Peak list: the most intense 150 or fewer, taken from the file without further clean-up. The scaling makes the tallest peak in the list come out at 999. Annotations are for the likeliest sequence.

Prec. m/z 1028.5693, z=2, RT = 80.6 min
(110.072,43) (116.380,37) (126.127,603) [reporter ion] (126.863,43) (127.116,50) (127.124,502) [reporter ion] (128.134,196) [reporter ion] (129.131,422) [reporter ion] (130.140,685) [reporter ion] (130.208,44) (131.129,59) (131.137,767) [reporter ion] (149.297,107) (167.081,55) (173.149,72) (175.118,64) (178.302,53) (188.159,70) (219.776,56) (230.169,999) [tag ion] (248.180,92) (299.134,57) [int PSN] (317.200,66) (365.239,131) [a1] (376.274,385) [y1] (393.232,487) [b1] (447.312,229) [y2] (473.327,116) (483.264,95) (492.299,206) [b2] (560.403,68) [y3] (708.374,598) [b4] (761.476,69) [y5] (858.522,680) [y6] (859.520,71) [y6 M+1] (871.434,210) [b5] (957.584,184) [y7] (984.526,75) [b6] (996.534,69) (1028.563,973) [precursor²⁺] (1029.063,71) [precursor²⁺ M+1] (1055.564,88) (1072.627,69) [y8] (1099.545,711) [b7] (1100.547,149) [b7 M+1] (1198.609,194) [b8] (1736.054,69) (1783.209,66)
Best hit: [TMT6plex]-YVTDYLDVPSNIAK[TMT6plex]
Confidence: 99%
Molecular formula: C89[13C]8H152N18[15N]2O28; Calculated mass: 2055.1294 Da; Precursor error: -2.6 ppm; Bond coverage: 11 of 13; Precursor neutral mass: 2055.124 Da; Specificity: one end was not made by the enzyme; Residues whose order the peaks leave open: T3-D4, S10-N11

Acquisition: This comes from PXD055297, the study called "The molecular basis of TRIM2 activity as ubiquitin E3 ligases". The study's record names Homo sapiens and Mus musculus. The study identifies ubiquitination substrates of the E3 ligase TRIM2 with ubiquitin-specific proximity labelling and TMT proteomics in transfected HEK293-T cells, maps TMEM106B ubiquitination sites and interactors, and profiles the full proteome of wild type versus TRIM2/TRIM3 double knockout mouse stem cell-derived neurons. Recorded for this sample: method: TMT isobaric labelling, high pH reversed-phase fractionation, nanoLC-MS/MS DDA; fraction: fraction 3. Protease used: trypsin. Fragmentation used: HCD.